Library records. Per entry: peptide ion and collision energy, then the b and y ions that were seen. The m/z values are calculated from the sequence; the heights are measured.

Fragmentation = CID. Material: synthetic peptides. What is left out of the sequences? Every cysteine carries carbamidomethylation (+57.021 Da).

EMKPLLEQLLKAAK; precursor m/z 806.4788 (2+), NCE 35
261.090 1 b2+
289.187 8 y3+
386.258 1 y7++
389.185 2 b3+
417.282 5 y4+
421.228 1 b7++
485.257 2 b8++
486.238 1 b4+
507.321 1 y9++
530.366 5 y5+
541.799 1 b9++
598.341 1 b10++
599.322 2 b5+
612.390 21 y11++
643.450 5 y6+
662.389 2 b11++
676.437 41 y12++
697.907 5 b12++
712.406 6 b6+
733.426 32 b13++
741.957 45 y13++
771.509 10 y7+
841.449 5 b7+
900.551 16 y8+
969.507 1 b8+
1013.635 9 y9+
1082.591 3 b9+
1126.719 4 y10+
1195.676 6 b10+
1223.772 100 y11+
1323.771 7 b11+
1351.867 3 y12+
1394.808 2 b12+
1465.845 3 b13+
1482.908 1 y13+

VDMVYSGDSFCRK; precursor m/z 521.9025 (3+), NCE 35
215.103 9 b2+
232.126 1 y3++
303.214 1 y2+
305.660 1 y4++
346.143 4 b3+
349.176 1 y5++
406.690 1 y6++
435.200 1 y7++
445.212 5 b4+
463.245 2 y3+
478.716 6 y8++
560.248 61 y9++
608.275 1 b5+
609.782 18 y10++
610.313 16 y4+
675.302 100 y11++
695.307 1 b6+
697.345 1 y5+
709.297 1 b12++
732.816 33 y12++
752.328 1 b7+
812.372 1 y6+
867.355 1 b8+
869.393 1 y7+
956.425 1 y8+

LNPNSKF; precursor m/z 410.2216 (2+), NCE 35
166.086 3 y1+
228.134 50 b2+
248.132 1 y4++
294.181 1 y2+
296.658 8 y5++
325.187 1 b3+
327.682 1 b6++
353.680 2 y6++
381.213 1 y3+
439.230 1 b4+
495.256 1 y4+
526.262 1 b5+
592.309 100 y5+
654.357 3 b6+
706.352 2 y6+

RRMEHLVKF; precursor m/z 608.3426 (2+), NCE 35
294.181 4 y2+
313.210 29 b2+
322.200 1 y5++
393.250 2 y3+
412.221 1 b6++
444.250 5 b3+
452.241 13 y7++
525.803 100 b8++
530.292 39 y8++
573.293 4 b4+
643.393 2 y5+
710.352 1 b5+
823.436 1 b6+
903.476 28 y7+
922.504 6 b7+
1050.599 14 b8+
1059.577 3 y8+

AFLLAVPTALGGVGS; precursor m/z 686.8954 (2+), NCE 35
219.113 1 b2+
262.140 1 y3+
319.161 1 y4+
332.197 3 b3+
376.183 2 y5+
445.281 3 b4+
489.267 3 y6+
516.318 17 b5+
560.304 2 y7+
615.386 88 b6+
661.352 2 y8+
712.439 1 b7+
758.404 100 y9+
813.487 3 b8+
857.473 21 y10+
884.524 2 b9+
928.510 6 y11+
997.608 3 b10+
1041.594 3 y12+
1054.630 2 b11+
1111.651 1 b12+
1154.678 1 y13+
1210.719 2 b13+
1267.741 1 b14+

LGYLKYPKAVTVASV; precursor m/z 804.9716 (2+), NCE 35
276.155 3 y3+
334.176 49 b3+
375.224 3 y4+
418.239 1 b7++
436.266 1 y9++
447.260 28 b4+
476.271 7 y5+
482.287 1 b8++
517.798 3 y10++
517.805 3 b9++
567.340 10 b10++
575.340 27 y6+
575.355 27 b5+
581.845 3 y11++
617.863 16 b11++
638.387 6 y12++
646.377 16 y7+
667.398 62 b12++
702.916 79 b13++
719.919 6 y13++
738.419 100 b6+
746.432 70 b14++
748.430 10 y14++
774.472 7 y8+
835.471 8 b7+
871.525 75 y9+
963.566 9 b8+
1034.588 93 y10+
1034.603 93 b9+
1133.672 50 b10+
1162.683 30 y11+
1234.719 16 b11+
1275.767 4 y12+
1333.788 17 b12+
1404.825 10 b13+
1438.830 1 y13+
1491.857 1 b14+
1495.852 1 y14+

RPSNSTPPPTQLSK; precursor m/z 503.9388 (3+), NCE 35
147.113 1 y1+
171.100 1 b3++
174.118 1 y3++
228.122 1 b4++
234.145 1 y2+
238.147 1 y4++
254.161 1 b2+
271.638 1 b5++
288.671 1 y5++
322.162 8 b6++
341.193 1 b3+
347.229 1 y3+
370.688 5 b7++
385.724 1 y7++
419.214 2 b8++
434.250 100 y8++
455.236 2 b4+
467.741 1 b9++
475.287 1 y4+
484.774 3 y9++
518.265 1 b10++
528.290 1 y10++
542.268 2 b5+
576.335 1 y5+
582.294 1 b11++
585.312 1 y11++
628.828 1 y12++
638.836 1 b12++
643.316 41 b6+
673.388 3 y6+
677.354 1 y13++
682.352 1 b13++
740.369 1 b7+
770.441 10 y7+
837.421 1 b8+
867.493 18 y8+
968.541 1 y9+
1035.522 1 b10+
1169.616 1 y11+

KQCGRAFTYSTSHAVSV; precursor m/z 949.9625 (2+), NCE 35
304.187 1 y3+
375.224 1 y4+
394.201 1 y8++
417.191 1 b3+
474.213 1 b4+
475.237 1 b8++
512.283 2 y5+
526.256 1 y10++
599.315 2 y6+
600.285 1 b10++
630.314 5 b5+
635.309 2 y12++
694.325 1 b12++
700.362 10 y7+
701.351 6 b6+
713.360 2 y13++
741.870 2 y14++
762.854 20 b13++
787.394 8 y8+
798.373 47 b14++
847.907 100 b15++
848.420 100 b7+
885.915 44 y16++
891.423 33 b16++
1051.505 2 y10+
1112.531 8 b9+
1198.574 2 y11+
1199.563 2 b10+
1269.611 1 y12+
1300.610 2 b11+
1387.642 2 b12+
1482.734 1 y14+
1524.701 1 b13+
1642.764 1 y15+
1770.823 1 y16+

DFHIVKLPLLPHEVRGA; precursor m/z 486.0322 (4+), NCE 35
147.076 1 y2+
200.584 1 b3++
223.454 1 y6+++
247.475 1 b6+++
255.805 1 y7+++
257.126 1 b4++
263.103 2 b2+
266.148 1 y5++
285.169 1 b7+++
293.500 1 y8+++
303.178 1 y3+
306.661 1 b5++
317.520 1 b8+++
331.194 1 y9+++
334.677 8 y6++
355.215 2 b9+++
363.545 93 y10+++
370.708 4 b6++
383.204 16 y7++
392.909 1 b10+++
400.162 9 b3+
401.240 33 y11+++
402.246 9 y4+
425.260 1 b11+++
427.250 34 b7++
439.746 12 y8++
443.938 6 y12+++
470.947 4 b12+++
475.777 3 b8++
496.288 10 y9++
513.246 10 b4+
514.656 14 y14+++
531.289 15 y5+
532.319 6 b9++
544.814 100 y10++
546.984 1 b14+++
560.342 45 y15+++
588.861 5 b10++
599.017 1 b15+++
601.356 19 y11++
609.365 2 y16+++
612.314 19 b5+
637.387 3 b11++
665.404 5 y12++
668.347 3 y6+
705.916 2 b12++
714.938 4 y13++
740.409 12 b6+
765.400 26 y7+
770.438 1 b13++
771.480 1 y14++
853.493 9 b7+
878.484 3 y8+
913.544 1 y16++
950.546 1 b8+
991.568 1 y9+
1063.630 1 b9+
1088.621 1 y10+
1176.714 1 b10+